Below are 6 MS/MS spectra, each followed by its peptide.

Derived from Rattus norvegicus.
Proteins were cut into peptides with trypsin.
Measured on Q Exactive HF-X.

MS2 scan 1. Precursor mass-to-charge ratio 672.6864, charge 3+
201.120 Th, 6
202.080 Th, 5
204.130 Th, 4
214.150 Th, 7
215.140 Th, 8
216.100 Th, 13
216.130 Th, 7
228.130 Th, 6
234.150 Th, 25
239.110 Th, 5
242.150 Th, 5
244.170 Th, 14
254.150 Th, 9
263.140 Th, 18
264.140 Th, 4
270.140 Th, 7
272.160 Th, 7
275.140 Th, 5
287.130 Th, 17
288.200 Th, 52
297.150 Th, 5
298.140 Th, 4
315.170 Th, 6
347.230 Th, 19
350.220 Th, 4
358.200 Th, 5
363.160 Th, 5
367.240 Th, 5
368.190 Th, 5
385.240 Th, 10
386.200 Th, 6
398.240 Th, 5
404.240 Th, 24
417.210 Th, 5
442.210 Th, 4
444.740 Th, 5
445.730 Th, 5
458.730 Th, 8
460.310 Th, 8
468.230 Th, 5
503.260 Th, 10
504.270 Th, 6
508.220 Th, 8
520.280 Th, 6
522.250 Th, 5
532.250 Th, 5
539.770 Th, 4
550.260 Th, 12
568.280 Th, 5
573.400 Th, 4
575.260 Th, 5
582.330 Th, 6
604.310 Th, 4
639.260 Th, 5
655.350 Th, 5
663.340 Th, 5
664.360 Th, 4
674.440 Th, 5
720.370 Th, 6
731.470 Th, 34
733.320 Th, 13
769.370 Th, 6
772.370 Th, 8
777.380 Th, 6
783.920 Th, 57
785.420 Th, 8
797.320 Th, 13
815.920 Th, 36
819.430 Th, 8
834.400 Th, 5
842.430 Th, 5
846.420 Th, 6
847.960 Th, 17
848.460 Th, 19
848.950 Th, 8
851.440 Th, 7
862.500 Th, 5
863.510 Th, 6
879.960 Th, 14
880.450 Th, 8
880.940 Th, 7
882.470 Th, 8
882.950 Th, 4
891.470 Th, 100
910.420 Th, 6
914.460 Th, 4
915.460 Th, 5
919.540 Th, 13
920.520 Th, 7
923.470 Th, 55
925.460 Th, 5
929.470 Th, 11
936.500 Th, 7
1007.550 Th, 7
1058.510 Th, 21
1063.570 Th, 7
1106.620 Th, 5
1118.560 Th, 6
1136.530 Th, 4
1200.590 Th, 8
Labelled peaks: y4 at 508.220, y5 +M at 639.260, y7 +GT at 797.320, y8 +L at 910.420, y15++ at 815.920, y16++ +A at 851.440, y17++ +G at 879.960, y18++ +S at 923.470, b4 at 315.170, b5 +A at 386.200, b11 at 1007.550, b12 +V at 1106.620, b17++ at 819.430, y5-CH4SO at 575.260, y15-CH4SO++ at 783.920, y16-H2O++ at 842.430, y18-CH4SO++ at 891.470, y18-H2O++ at 914.460, b4-H2O at 297.150, b5-H2O at 368.190
Call: AVSGAPLRPGTVLGTMEM[+15.9949]GR
How sure: 85%
Competing matches: AVSGAPLRPGTVLGTM[+15.9949]EMGR (prob. 15%)
The site of the modification is ambiguous.
Calculated mass: 2015.0292 Da
Matched intensity: 34%
Organism: Rattus norvegicus

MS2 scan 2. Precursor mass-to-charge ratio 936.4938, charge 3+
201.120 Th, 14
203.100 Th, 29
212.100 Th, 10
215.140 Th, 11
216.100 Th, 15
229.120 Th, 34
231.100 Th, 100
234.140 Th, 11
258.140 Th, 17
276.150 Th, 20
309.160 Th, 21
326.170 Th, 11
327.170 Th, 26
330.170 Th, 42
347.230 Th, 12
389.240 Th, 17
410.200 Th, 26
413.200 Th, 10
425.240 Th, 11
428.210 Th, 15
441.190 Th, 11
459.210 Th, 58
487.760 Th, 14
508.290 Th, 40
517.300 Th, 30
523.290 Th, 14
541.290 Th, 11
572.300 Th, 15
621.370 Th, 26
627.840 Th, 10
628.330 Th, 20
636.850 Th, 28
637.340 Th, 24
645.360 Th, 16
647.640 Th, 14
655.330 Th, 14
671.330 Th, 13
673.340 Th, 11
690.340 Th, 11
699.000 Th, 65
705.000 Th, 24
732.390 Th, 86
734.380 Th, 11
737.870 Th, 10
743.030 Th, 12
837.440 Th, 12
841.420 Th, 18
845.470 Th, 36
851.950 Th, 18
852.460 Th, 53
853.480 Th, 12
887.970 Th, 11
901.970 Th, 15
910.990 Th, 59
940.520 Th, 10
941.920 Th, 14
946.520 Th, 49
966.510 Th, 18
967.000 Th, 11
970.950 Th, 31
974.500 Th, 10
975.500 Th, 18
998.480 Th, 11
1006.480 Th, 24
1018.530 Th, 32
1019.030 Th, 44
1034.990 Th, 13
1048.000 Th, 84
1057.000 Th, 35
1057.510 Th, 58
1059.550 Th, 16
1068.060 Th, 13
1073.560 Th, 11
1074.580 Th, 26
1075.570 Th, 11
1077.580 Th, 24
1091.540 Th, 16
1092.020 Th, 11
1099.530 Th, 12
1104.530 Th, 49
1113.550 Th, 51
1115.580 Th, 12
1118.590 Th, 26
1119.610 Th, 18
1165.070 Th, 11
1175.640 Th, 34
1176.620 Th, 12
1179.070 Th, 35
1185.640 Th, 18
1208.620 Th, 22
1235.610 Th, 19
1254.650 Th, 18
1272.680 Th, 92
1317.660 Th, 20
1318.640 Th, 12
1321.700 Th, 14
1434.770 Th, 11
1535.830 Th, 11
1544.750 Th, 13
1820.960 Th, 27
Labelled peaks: y3 +ISK at 347.230, y7 at 853.480, y8 +S at 940.520, y9 +H at 1077.580, y10 +M at 1208.620, y11 +I at 1321.700, y12 +I at 1434.770, y13 +T at 1535.830, y16 +PTS at 1820.960, y16++ at 910.990, y18++ +SQ at 1018.530, y19++ +V at 1068.060, y20++ +T at 1118.590, b2 +TE at 231.100, b3 +V at 330.170, b4 +E at 459.210, b5 +I at 572.300, b6 +T at 673.340, y9-H2O at 1059.550, y16-H2O++ at 901.970, y17-NH3++ at 966.510, b4-H2O at 441.190, b6-H2O at 655.330, b8-H2O at 841.420, a2 at 203.100, y18++ iso1 at 1019.030
Call: TEVEITVSQPTSTIIMHSHQLQISK
How sure: 99%
Competing matches: none close
Calculated mass: 2806.4535 Da
Matched intensity: 28%
Organism: Rattus norvegicus

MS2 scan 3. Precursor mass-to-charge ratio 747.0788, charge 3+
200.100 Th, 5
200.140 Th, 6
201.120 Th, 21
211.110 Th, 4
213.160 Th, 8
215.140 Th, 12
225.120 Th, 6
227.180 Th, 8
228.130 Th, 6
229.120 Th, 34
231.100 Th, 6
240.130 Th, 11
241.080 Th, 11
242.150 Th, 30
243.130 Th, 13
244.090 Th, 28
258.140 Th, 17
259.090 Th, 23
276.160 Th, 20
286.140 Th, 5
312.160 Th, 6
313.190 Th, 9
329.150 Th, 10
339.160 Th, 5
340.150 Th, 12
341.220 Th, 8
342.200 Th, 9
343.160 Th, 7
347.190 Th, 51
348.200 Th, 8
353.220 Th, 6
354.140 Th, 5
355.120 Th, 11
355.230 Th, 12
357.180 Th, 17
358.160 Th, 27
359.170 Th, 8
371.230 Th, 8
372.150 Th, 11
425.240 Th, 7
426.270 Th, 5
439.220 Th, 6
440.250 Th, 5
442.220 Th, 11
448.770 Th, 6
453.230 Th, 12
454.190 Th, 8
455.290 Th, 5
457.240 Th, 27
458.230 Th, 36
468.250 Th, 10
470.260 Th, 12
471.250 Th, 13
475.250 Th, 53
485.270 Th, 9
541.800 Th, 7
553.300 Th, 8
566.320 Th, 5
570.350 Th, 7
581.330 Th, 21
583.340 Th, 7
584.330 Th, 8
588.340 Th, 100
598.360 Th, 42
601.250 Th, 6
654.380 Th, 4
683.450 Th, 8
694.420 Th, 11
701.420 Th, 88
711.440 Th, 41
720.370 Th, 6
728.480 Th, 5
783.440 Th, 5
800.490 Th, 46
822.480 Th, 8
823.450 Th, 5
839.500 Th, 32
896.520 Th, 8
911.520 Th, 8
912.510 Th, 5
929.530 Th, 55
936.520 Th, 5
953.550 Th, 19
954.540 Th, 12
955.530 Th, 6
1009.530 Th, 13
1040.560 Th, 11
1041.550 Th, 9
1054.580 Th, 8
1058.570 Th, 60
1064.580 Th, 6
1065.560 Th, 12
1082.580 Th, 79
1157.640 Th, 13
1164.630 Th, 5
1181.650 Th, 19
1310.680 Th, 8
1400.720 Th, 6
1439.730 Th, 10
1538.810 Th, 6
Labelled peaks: y2 +EK at 276.160, y3 +A at 347.190, y4 +Q at 475.250, y5 +L at 588.340, y6 +I at 701.420, y7 +V at 800.490, y8 +E at 929.530, y9 +E at 1058.570, y10 +V at 1157.640, y13 +GGE at 1400.720, b3 +KLE at 371.230, b4 +N at 485.270, b5 +L at 598.360, b6 +L at 711.440, b7 +Q at 839.500, b8 +G at 896.520, b8++ at 448.770, b9 +G at 953.550, b10 +E at 1082.580, b10++ at 541.800, b11 +V at 1181.650, b12 +E at 1310.680, b13 +E at 1439.730, b13++ at 720.370, b14 +V at 1538.810, y2-H2O at 258.140, y4-H2O at 457.240, y4-NH3 at 458.230, y4-H2O++ at 229.120, y8-H2O at 911.520, y8-NH3 at 912.510, y9-H2O at 1040.560, y9-NH3 at 1041.550, b3-H2O at 353.220, b4-NH3 at 468.250, b5-NH3 at 581.330, b6-NH3 at 694.420, b7-NH3 at 822.480, b8-NH3++ at 440.250, b9-NH3 at 936.520, b10-H2O at 1064.580, b10-NH3 at 1065.560, b11-NH3 at 1164.630, a6 at 683.450, int(VI) at 213.160, int(EE-H2O) at 241.080, int(LQ) at 242.150, int(EE) at 259.090, int(GEV) at 286.140, int(EVE-H2O) at 340.150, int(NLL) at 341.220, int(EVI) at 342.200, int(GGEV) at 343.160, int(LEN) at 357.180, int(EVE) at 358.160, int(QGGE) at 372.150, int(ILQA) at 426.270, int(EVIL) at 455.290, int(LENL) at 470.260
Call: KLENLLQGGEVEEVILQAEK
How sure: 99%
Competing matches: none close
Calculated mass: 2238.2107 Da
Matched intensity: 78%

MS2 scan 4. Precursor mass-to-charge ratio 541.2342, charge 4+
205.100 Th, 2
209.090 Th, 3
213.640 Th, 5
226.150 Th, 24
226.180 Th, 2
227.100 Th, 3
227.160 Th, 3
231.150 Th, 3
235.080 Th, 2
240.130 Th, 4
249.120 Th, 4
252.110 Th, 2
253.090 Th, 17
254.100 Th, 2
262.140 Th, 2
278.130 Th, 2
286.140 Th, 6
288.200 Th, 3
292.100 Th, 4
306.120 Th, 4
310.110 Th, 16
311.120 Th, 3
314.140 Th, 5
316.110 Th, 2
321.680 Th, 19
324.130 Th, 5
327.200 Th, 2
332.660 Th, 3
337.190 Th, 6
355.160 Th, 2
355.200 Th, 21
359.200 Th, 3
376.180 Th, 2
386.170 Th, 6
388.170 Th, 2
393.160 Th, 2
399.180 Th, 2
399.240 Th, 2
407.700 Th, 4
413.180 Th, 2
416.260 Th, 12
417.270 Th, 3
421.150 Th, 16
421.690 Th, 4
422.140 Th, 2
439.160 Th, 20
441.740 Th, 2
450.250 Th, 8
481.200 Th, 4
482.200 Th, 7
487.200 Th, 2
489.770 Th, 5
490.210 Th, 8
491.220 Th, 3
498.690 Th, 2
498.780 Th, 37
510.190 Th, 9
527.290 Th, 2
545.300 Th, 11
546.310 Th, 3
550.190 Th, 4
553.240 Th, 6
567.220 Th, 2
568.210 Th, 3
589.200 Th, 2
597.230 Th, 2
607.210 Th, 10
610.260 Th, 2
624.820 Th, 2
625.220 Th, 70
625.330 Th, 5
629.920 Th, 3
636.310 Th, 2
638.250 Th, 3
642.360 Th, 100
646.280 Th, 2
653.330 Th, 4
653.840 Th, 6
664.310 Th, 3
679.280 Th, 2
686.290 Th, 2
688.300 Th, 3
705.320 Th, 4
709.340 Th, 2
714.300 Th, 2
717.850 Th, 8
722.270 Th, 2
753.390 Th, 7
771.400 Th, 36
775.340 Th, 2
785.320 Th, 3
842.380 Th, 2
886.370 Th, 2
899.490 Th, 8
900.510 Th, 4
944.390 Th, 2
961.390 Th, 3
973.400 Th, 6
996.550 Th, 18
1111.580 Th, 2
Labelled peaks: y2 +DK at 262.140, y3 +N at 376.180, y5++ +HN at 314.140, y7++ +GS at 386.170, y8 +D at 886.370, y9 +S at 973.400, y9++ at 487.200, b6 at 705.320, b7 +H at 842.380, b7++ at 421.690, y5-NH3 at 610.260, b6-NH3 at 688.300, b7-NH3++ at 413.180
Call: KFGEENHAFESDGSHNNDK
How sure: 90%
Competing matches: none close
Calculated mass: 2160.9097 Da
Matched intensity: 6%

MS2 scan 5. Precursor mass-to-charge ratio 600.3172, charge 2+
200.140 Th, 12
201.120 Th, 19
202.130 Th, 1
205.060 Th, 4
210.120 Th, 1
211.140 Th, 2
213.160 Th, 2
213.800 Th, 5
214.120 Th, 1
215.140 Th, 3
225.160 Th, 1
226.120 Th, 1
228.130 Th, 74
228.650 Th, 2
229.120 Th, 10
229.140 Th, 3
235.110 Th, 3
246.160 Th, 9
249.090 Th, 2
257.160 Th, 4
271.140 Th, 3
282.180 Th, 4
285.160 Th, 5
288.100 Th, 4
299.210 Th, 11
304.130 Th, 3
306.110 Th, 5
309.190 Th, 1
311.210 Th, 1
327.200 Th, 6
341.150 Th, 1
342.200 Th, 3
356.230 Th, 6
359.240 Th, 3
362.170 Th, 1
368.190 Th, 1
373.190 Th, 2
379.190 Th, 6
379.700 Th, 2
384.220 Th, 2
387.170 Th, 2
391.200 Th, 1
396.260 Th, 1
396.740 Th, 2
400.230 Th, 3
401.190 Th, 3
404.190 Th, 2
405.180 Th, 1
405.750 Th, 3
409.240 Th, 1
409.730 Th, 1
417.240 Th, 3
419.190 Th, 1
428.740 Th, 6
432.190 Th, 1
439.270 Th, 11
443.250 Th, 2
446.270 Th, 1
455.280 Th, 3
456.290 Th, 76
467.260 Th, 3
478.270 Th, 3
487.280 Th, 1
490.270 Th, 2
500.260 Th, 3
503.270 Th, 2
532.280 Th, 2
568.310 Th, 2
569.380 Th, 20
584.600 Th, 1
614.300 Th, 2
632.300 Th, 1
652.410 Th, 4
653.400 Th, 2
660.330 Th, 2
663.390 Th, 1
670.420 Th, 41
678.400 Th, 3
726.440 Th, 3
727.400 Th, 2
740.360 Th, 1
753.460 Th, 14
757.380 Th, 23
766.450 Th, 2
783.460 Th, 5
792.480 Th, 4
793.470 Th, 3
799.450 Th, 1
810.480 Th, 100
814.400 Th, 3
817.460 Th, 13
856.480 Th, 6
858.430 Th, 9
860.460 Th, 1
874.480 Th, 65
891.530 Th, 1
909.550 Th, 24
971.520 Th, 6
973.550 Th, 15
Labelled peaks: y3 +LER at 417.240, y4 +D at 532.280, y5 +Q at 660.330, y6 +P at 757.380, y6++ at 379.190, y7 +T at 858.430, y8 +L at 971.520, b2 +DI at 229.120, b3 +L at 342.200, b4 +T at 443.250, y6-NH3 at 740.360, a2 at 201.120
Call: DILTPQDLER
How sure: 90%
Competing matches: none close
Calculated mass: 1198.6194 Da
Matched intensity: 11%

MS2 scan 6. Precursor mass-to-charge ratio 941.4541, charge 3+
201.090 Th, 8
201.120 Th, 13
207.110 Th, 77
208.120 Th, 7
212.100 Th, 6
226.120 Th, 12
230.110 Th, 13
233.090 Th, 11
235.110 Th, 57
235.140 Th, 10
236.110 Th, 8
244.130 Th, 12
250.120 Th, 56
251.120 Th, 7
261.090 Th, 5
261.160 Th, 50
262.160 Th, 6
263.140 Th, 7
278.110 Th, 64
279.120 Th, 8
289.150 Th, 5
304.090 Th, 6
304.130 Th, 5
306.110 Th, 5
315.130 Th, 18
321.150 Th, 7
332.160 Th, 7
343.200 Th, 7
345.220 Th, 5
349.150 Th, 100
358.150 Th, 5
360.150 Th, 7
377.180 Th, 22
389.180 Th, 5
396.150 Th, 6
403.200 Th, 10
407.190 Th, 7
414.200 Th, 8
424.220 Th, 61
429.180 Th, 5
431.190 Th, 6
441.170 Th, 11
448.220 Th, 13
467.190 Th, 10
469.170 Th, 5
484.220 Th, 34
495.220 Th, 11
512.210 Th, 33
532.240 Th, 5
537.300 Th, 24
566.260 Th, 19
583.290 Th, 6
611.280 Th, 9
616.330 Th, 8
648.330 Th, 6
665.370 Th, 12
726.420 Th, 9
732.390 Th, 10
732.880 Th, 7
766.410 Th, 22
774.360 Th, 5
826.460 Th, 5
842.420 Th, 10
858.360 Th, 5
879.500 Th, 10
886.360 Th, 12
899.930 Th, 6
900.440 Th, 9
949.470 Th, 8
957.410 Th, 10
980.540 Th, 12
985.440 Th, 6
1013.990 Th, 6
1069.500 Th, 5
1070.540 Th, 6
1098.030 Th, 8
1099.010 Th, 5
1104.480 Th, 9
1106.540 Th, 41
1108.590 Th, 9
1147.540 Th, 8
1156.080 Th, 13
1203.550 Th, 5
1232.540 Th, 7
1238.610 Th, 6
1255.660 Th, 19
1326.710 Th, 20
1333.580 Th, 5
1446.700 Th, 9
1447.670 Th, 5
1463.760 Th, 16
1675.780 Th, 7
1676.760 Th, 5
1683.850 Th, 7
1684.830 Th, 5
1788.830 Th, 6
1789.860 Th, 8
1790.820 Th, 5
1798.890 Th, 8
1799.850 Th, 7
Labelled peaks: y2 +NK at 261.160, y3 +Y at 424.220, y4 +I at 537.300, y5 +Q at 665.370, y6 +T at 766.410, y7 +L at 879.500, y8 +T at 980.540, y9 +Q at 1108.590, y10 +F at 1255.660, y11 +A at 1326.710, y12 +H at 1463.760, y12++ at 732.390, y14 +GY at 1683.850, y14++ at 842.420, y15 +D at 1798.890, y15++ at 899.930, y16++ +V at 949.470, y17++ +E at 1013.990, y19++ +GQ at 1106.540, y20++ +V at 1156.080, b2 +AY at 235.110, b3 +N at 349.150, b4 +Y at 512.210, b5 +V at 611.280, y2-NH3 at 244.130, y3-NH3 at 407.190, y5-NH3 at 648.330, y18-NH3++ at 1069.500, y19-NH3++ at 1098.030, y20-NH3++ at 1147.540, a2 at 207.110, a3 at 321.150, a4 at 484.220, a5 at 583.290, int(YV) at 263.140, int(GQE) at 315.130, int(QTL) at 343.200, int(GYH) at 358.150, int(NYV) at 377.180, int(VGQE) at 414.200, int(YVGQ) at 448.220
Call: AYNYVGQEVDGYHAFQTLTQIYNK
How sure: 99%
Competing matches: none close
Calculated mass: 2821.3348 Da
Matched intensity: 60%